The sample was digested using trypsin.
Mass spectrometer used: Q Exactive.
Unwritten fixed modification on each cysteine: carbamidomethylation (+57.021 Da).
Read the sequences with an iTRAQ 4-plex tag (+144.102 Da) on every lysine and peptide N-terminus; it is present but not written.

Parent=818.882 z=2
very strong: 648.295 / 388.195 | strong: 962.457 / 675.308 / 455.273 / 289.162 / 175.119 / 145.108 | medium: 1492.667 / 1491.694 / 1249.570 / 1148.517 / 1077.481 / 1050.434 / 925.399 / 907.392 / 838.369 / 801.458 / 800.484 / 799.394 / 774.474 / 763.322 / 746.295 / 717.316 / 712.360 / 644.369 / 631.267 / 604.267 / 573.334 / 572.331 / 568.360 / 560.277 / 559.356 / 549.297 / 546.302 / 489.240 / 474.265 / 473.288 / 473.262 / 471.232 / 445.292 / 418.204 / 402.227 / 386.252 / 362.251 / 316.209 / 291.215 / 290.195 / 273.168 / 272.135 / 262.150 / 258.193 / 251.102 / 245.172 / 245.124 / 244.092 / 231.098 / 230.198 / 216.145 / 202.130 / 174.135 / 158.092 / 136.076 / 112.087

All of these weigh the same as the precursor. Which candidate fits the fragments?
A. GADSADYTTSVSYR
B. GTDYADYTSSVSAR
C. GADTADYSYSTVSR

C fits best.

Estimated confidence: 99%
Peak labels: 112.09 [Imm-R-17]; 136.08 [Imm-Y]; 145.11 [intact tag]; 158.09 [y1-17]; 174.14 [a1]; 175.12 [y1]; 202.13 [b1]; 245.12 [y2-17]; 245.17 [a2]; 251.10 [int YS]; 262.15 [y2]; 273.17 [b2]; 388.20 [b3]; 471.23 [b4-18]; 489.24 [b4]; 549.30 [y5]; 560.28 [b5]; 675.31 [b6]; 712.36 [y6]; 799.39 [y7]; 838.37 [b7]; 907.39 [b8-18]; 925.40 [b8]; 962.46 [y8]; 1077.48 [y9]; 1148.52 [y10]; 1249.57 [y11]